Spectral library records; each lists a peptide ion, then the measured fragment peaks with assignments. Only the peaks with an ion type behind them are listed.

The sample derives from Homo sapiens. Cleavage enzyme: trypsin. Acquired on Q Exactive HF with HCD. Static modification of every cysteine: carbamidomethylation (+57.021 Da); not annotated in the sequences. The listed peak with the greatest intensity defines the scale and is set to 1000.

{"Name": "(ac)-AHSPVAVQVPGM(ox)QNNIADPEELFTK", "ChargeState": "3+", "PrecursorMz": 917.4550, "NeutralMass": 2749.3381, "peakList": [[120.081,196,"immonium F"],[129.102,153,"y1-H2O"],[147.113,191,"y1"],[228.134,191,"int. VQ"],[248.161,207,"y2"],[251.114,274,"b2"],[302.117,204,"int. PGM(ox)"],[310.152,105,"a3"],[338.146,637,"b3"],[356.145,179,"int. PEE"],[395.229,259,"y3"],[430.177,150,"int. PGM(ox)Q"],[495.293,126,"int. PVAVQ"],[508.314,147,"y4"],[534.267,340,"b5"],[544.220,175,"int. PGM(ox)QN"],[605.304,574,"b6"],[658.262,188,"int. PGM(ox)QNN"],[704.373,536,"b7"],[832.432,870,"b8"],[863.451,1000,"y7"],[878.431,171,"b17-NH3^2"],[910.430,292,"y16^2"],[931.499,837,"b9"],[978.479,286,"y8"],[1049.515,592,"y9"],[1162.603,153,"y10"]]}
Reliability: very strong

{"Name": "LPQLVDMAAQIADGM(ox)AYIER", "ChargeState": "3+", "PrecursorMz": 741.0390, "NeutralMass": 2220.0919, "peakList": [[136.075,735,"immonium Y"],[175.119,892,"y1"],[339.202,374,"b3"],[417.245,354,"y3"],[438.270,401,"int. PQLV"],[651.345,435,"y5"],[791.403,482,"y7-CH4SO"],[797.423,482,"b7"],[855.404,552,"y7"],[868.456,822,"b8"],[906.429,652,"y8-CH4SO"],[939.493,345,"b9"],[970.424,654,"y8"],[977.468,807,"y9-CH4SO"],[1041.461,1000,"y9"],[1067.550,479,"b10"],[1090.553,285,"y10-CH4SO"]]}
Reliability: very strong